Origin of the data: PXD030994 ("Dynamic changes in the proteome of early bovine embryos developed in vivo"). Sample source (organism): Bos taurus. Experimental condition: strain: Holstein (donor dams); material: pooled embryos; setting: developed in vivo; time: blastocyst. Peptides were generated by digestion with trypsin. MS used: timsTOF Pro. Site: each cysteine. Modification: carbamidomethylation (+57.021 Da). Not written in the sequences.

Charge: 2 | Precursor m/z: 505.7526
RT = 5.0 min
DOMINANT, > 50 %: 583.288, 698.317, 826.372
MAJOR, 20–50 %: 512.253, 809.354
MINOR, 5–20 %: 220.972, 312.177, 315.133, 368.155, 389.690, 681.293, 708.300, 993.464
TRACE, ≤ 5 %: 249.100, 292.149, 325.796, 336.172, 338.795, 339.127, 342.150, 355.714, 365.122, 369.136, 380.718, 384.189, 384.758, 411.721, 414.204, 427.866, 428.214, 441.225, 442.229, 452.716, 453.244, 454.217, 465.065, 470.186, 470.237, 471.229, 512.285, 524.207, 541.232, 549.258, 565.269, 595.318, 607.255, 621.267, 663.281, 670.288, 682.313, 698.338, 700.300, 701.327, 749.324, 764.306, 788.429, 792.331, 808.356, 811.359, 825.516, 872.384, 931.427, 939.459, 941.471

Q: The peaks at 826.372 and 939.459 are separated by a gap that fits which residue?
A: Gap: 113.087 | Match: leucine or isoleucine (L/I) | Residue mass: 113.084

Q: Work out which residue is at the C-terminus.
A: R, that is, arginine.

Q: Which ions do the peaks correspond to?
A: 292.149 = y5(2+) | 312.177 = y2 | 428.214 = b4 | 441.225 = y3 | 470.237 = y8(2+) | 512.253 = y4 | 583.288 = y5 | 681.293 = y6-NH3 | 682.313 = b7-NH3 | 698.317 = y6 | 808.356 = y7-H2O | 809.354 = y7-NH3 | 826.372 = y7 | 939.459 = y8

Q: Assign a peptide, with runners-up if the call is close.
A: ALQDAAEHR
Estimated confidence: firm

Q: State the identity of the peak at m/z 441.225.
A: mz=441.225; ion=y3; description=the last 3 residues (EHR), charge 1+

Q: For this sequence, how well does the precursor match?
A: The error is -3.4 ppm, given a calculated m/z of 505.7543.

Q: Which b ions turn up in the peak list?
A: b4.